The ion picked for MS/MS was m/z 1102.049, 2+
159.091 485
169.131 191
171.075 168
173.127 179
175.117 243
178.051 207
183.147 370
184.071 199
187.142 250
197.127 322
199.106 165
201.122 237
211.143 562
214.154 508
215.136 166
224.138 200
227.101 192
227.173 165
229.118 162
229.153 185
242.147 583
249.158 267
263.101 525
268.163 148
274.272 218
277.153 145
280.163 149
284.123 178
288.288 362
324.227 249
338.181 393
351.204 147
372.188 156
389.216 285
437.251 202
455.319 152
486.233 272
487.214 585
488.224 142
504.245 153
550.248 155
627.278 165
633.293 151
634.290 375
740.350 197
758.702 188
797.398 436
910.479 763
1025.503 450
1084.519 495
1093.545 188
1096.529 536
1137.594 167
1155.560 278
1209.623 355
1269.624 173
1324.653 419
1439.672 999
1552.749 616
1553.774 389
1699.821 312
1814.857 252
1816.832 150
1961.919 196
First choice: QLFDFIDDLADLSC(cam)LVYR
Assignment confidence: 99%
Competing matches: none
Formula: C100H151N23O31S
Calculated mass: 2202.0667 Da
Matched intensity: 56%
Source protein: Enhancer of rudimentary homolog (ERH, P84090)
Location: 56-73
Order not shown by the fragments: Q1-L2, S13-L15
Explained peaks:
159.091 485 unknown
169.131 191 unknown
171.075 168 unknown
173.127 179 internal-LS-CO
175.117 243 y1
178.051 207 unknown
183.147 370 unknown
184.071 199 unknown
187.142 250 unknown
197.127 322 unknown
199.106 165 unknown
201.122 237 internal-LS
211.143 562 unknown
214.154 508 a2
215.136 166 unknown
224.138 200 b2-H2O
227.101 192 unknown
227.173 165 unknown
229.118 162 internal-ID
229.153 185 unknown
242.147 583 b2
249.158 267 unknown
263.101 525 internal-FD
268.163 148 unknown
274.272 218 unknown
277.153 145 unknown
280.163 149 unknown
284.123 178 unknown
288.288 362 unknown
324.227 249 unknown
338.181 393 y2
351.204 147 unknown
372.188 156 b3-NH3
389.216 285 b3
437.251 202 y3
455.319 152 unknown
486.233 272 b4-H2O
487.214 585 b4-NH3
488.224 142 unknown
504.245 153 b4
550.248 155 unknown
627.278 165 unknown
633.293 151 b5-H2O
634.290 375 b5-NH3
740.350 197 unknown
758.702 188 unknown
797.398 436 y6
910.479 763 y7
1025.503 450 y8
1084.519 495 unknown
1093.545 188 unknown
1096.529 536 y9
1137.594 167 unknown
1155.560 278 unknown
1209.623 355 y10
1269.624 173 unknown
1324.653 419 y11
1439.672 999 y12
1552.749 616 y13
1553.774 389 unknown
1699.821 312 y14
1814.857 252 y15
1816.832 150 unknown
1961.919 196 y16

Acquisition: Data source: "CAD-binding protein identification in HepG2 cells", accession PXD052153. Species sampled: Homo sapiens. Sample details: strain: HepG2; material: cell lysate; genotype: stable expression of FLAG-tagged CAD; treatment: pull-down with bait FLAG-CAD; extract: anti-FLAG M2 affinity purification, on-bead tryptic digest. For digestion, trypsin was used. Measured on Q Exactive (HCD).